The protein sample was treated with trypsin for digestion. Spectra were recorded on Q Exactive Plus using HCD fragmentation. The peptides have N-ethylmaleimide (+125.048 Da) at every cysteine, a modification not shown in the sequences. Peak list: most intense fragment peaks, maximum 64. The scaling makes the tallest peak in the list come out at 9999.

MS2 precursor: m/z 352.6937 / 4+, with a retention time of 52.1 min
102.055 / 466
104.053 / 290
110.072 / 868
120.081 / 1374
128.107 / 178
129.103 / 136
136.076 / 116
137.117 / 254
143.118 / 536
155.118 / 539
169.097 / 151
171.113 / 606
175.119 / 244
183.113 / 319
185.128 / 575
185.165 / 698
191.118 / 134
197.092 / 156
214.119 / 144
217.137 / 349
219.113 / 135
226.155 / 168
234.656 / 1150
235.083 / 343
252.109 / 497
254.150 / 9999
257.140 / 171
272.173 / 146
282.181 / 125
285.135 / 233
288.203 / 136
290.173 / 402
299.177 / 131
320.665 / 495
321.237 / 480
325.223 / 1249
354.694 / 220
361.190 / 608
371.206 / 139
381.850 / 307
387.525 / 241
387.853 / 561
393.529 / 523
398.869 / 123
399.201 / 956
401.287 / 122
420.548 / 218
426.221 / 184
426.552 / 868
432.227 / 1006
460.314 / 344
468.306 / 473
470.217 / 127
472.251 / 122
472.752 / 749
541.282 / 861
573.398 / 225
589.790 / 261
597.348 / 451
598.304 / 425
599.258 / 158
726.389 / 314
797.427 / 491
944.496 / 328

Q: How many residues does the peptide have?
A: The peptide is 11 residues long.

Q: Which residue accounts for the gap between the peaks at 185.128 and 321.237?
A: The difference is 136.109, which corresponds to lysine (K) with a heavy SILAC label, residue mass 136.109.

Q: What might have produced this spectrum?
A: LVNHFAEEFK[+8.0142]R[+10.0083] (confident)

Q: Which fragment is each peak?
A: {"imm(E)": 102.06, "imm(H)": 110.07, "imm(F)": 120.08, "y1": 185.13, "a2": 185.17, "y3^2+": 234.66, "y4-H2O^2+": 290.17, "y4^2+": 299.18, "y2": 321.24, "y5-H2O^2+": 354.69, "y8^3+": 361.19, "y9^3+": 399.20, "y10^3+": 432.23, "y3": 468.31, "NHFA internal": 470.22, "y7^2+": 472.75, "y8^2+": 541.28, "y9-NH3^2+": 589.79, "y4": 597.35, "y9^2+": 598.30, "y5": 726.39, "y6": 797.43, "y7": 944.50}